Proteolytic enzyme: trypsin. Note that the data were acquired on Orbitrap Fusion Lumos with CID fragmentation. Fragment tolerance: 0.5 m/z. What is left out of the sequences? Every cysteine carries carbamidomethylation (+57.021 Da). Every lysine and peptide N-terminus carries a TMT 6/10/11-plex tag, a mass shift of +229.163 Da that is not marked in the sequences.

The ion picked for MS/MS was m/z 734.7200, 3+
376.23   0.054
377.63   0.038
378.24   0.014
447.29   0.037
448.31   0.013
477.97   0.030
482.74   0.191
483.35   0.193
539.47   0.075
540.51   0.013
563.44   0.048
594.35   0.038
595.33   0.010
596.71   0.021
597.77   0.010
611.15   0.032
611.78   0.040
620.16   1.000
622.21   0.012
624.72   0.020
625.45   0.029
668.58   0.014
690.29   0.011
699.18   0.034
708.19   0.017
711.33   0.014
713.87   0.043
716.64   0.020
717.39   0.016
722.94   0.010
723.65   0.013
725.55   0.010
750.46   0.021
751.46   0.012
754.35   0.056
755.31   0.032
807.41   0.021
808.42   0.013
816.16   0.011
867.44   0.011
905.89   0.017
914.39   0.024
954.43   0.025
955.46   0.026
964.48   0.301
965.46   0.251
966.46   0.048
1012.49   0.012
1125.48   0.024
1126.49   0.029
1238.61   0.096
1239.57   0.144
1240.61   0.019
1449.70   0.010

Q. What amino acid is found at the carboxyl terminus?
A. K, lysine.

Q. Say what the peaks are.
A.
y1 376.23
y4²⁺ 377.63
y2 447.29
y2 M+1 448.31
y6²⁺ 482.74
y7²⁺ 539.47
b8²⁺ 563.44
b9²⁺ 620.16
b4 750.46
b4 M+1 751.46
y4 754.35
y4 M+1 755.31
b5 807.41
b5 M+1 808.42
b14²⁺ 914.39
b6 954.43
y6 964.48
b8 1125.48
b9 1238.61

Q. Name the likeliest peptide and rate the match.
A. YTQQGFGNLPICM[+15.9949]AK
Posterior probability: 99%

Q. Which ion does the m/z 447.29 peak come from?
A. The signal at m/z 447.29 corresponds to y2, namely the last 2 residues (AK), charge 1+.

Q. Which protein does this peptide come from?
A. Monofunctional C1-tetrahydrofolate synthase, mitochondrial (MTHFD1L, Q6UB35), residues 895 to 909.

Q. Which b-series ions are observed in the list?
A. b4, b5, b6, b8, b9 and b14.

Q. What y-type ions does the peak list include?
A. y1, y2, y4, y6 and y7.